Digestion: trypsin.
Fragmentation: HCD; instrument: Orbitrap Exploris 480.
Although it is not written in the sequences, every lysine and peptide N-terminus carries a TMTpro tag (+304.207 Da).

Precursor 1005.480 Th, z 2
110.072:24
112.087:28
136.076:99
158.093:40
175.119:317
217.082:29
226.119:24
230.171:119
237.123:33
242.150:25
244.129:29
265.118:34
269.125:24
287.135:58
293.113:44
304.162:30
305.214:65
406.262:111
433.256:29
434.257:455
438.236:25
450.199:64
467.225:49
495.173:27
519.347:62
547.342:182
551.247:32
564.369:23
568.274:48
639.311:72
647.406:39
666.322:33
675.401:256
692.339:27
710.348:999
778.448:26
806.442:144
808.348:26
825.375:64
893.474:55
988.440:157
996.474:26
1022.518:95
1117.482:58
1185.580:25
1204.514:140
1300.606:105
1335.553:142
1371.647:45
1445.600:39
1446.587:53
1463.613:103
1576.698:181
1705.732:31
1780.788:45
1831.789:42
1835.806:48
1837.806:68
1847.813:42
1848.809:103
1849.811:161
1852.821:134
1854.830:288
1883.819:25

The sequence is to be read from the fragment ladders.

The precursor ion (m/z 1005.480, charge 2+) has a neutral mass of 2008.945 Da.

y series, read from the C-terminus, starting from water plus a proton (19.018):
y1 175.119: +156.101 = R
y2 304.162: +129.043 = E
y3 467.225: +163.063 = Y
y4 568.274: +101.049 = T
y5 639.311: +71.037 = A
y6 710.348: +71.037 = A
y7 825.375: +115.027 = D
y8 988.440: +163.065 = Y
y9 1117.482: +129.042 = E
y10 1204.514: +87.032 = S
y11 1335.553: +131.039 = M
y12 1463.613: +128.060 = Q
y13 1576.698: +113.085 = L/I
From the end of the y ladder to the whole peptide (MH+): 433.25 = E with the terminal +304.21

b ions read from the N-terminal end; the starting point is a proton (1.007):
b1 434.257: +433.250 = E with the terminal +304.21
b2 547.342: +113.085 = L/I
b3 675.401: +128.059 = Q
b4 806.442: +131.041 = M
b5 893.474: +87.032 = S
b6 1022.518: +129.044 = E
b7 1185.580: +163.062 = Y
b8 1300.606: +115.026 = D
b9 1371.647: +71.041 = A

Peptide: EIQMSEYDAATYER | calculated mass: 2008.937 Da. Telling L from I takes more than these masses.

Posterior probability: 99%
Fragment matches:
* 112.087 = imm. R-NH3
* 136.076 = imm. Y
* 158.093 = y1-NH3
* 175.119 = y1
* 217.082 = internal SE
* 226.119 = internal AAT-H2O
* 237.123 = internal TY-CO
* 242.150 = internal IQ
* 244.129 = internal AAT
* 265.118 = internal TY
* 287.135 = y2-NH3
* 293.113 = internal EY
* 304.162 = y2
* 305.214 = tag ion
* 406.262 = a1
* 434.257 = b1
* 450.199 = y3-NH3
* 467.225 = y3
* 495.173 = internal SEYD
* 519.347 = a2
* 547.342 = b2
* 551.247 = y4-NH3
* 568.274 = y4
* 639.311 = y5
* 647.406 = a3
* 675.401 = b3
* 692.339 = y6-H2O
* 710.348 = y6
* 778.448 = a4
* 806.442 = b4
* 808.348 = y7-NH3
* 825.375 = y7
* 893.474 = b5
* 988.440 = y8
* 996.474 = precursor-H2O++
* 1022.518 = b6
* 1117.482 = y9
* 1185.580 = b7
* 1204.514 = y10
* 1300.606 = b8
* 1335.553 = y11
* 1371.647 = b9
* 1445.600 = y12-H2O
* 1446.587 = y12-NH3
* 1463.613 = y12
* 1576.698 = y13